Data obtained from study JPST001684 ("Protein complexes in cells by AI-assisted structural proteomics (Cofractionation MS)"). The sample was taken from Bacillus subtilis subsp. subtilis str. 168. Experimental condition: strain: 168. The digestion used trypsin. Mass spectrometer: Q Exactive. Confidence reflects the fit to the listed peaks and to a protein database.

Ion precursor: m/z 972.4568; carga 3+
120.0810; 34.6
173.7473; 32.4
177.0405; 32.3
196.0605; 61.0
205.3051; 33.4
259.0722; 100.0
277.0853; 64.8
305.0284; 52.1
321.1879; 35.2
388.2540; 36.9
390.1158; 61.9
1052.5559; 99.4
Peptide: EM(+15.99)MFTSNQAHDQNITVFSESLTGAIK
Match confidence: 0.60
Could also be: none in contention
Neutral mass: 2914.349 Da
Fragment annotation: {"y4+": 388.2540, "y10+": 1052.5559, "b2+": 277.0853, "b2-H2O+": 259.0722, "b3-H2O+": 390.1158, "imm F": 120.0810}